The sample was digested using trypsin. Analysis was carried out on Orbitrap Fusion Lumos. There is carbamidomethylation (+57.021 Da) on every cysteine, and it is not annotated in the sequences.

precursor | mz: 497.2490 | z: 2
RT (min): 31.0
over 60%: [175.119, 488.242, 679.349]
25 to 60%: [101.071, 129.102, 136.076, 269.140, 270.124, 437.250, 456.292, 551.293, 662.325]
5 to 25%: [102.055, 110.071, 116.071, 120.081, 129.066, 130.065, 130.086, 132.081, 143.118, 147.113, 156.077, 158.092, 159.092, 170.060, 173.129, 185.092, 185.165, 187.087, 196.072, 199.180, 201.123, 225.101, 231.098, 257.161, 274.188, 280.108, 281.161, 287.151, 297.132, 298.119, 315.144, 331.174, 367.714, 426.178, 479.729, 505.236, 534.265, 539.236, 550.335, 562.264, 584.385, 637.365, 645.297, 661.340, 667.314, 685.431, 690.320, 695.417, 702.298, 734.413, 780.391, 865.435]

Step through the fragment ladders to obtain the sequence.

The precursor is at m/z 497.2490, its charge is 2+, and its neutral mass is 992.483 Da.

Start at 19.018 (water plus a proton) and follow the y series from the C-terminus:
y1 175.119: +156.101 = R
y2 274.188: +99.069 = V
y3 437.250: +163.062 = Y
y4 551.293: +114.043 = N
y5 679.349: +128.056 = Q
y6 865.435: +186.086 = W
How far from the last y ion to MH+? 128.06 = Q

We match the spectrum to QWQNYVR, calculated mass 992.483 Da.

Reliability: 0.99
Ions assigned: 175.119 [y1 +R]; 274.188 [y2 +V]; 437.250 [y3 +Y]; 551.293 [y4 +N]; 679.349 [y5 +Q]; 865.435 [y6 +W]; 315.144 [b2 +QW]; 158.092 [y1-NH3]; 257.161 [y2-NH3]; 534.265 [y4-NH3]; 662.325 [y5-NH3]; 297.132 [b2-H2O]; 298.119 [b2-NH3]; 426.178 [b3-NH3]; 539.236 [b4-H2O]; 702.298 [b5-H2O]; 101.071 [a1]; 287.151 [a2]; 488.242 [precursor-H2O²⁺]; 505.236 [int. QNYV]; 136.076 [Y immonium]; 159.092 [W immonium]